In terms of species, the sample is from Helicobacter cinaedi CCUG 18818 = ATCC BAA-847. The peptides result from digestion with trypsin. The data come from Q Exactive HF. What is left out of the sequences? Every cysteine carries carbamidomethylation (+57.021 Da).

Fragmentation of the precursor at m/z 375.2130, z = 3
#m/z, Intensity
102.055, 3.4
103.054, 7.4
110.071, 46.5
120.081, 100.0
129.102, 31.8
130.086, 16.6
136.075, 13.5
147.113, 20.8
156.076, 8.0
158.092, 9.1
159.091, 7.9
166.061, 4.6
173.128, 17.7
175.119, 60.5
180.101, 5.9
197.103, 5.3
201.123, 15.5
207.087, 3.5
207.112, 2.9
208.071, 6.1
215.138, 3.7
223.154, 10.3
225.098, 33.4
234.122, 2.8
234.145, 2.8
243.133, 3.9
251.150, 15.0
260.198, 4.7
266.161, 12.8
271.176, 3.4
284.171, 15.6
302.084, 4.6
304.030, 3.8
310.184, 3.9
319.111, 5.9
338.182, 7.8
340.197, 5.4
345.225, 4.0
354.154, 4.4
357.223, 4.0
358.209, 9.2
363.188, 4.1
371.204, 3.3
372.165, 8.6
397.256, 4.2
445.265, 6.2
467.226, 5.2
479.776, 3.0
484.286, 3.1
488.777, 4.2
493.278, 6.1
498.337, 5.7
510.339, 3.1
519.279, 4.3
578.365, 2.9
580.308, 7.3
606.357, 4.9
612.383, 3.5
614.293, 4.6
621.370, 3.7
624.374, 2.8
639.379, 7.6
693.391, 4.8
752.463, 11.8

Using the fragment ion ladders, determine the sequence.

The precursor at m/z 375.2130 with charge 3+ has a neutral mass of 1122.617 Da.

With water plus a proton (19.018) as the starting point, the y ladder from the C-terminus reads:
y1 147.113: +128.095 = K
y2 284.171: +137.058 = H
y3 397.256: +113.085 = L/I
y4 510.339: +113.083 = L/I
y5 639.379: +129.040 = E
y6 752.463: +113.084 = L/I
MH+ exceeds the last y ion by 371.16, corresponding to an unread stretch

b series, reading in from the N-terminus, initial value a proton (1.007):
b(n) 372.165: +371.158 = an unread stretch
b(n) 614.293: +242.128 = a gap consistent with E + L/I, or K + N

Result: (371.158 Da)LELLHK, incomplete where a mass is shown. Leu and Ile weigh the same, so both are written L.

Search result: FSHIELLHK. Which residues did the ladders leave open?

FSH weighs 371.159, for the gap of 371.158.
The whole peptide comes to 1122.619 Da, against 1122.617 measured.

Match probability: 99%
Explained peaks:
120.081	Imm-F
110.071	Imm-H
225.098	SH internal
129.102	y1-H2O
147.113	y1
130.086	y1-NH3
284.171	y2
251.150	HI internal
266.161	y2-H2O
752.463	y6
223.154	HI-CO internal
372.165	b3
338.182	SHI internal
639.379	y5
445.265	y7++
493.278	HIEL internal
197.103	SH-CO internal
467.226	SHIE internal
614.293	b5
354.154	b3-H2O
397.256	y3
488.777	y8++
243.133	IE internal
215.138	IE-CO internal
621.370	y5-H2O
207.087	SH-H2O internal
102.055	Imm-E
510.339	y4
479.776	y8-H2O++
207.112	a2
234.122	b4-H2O++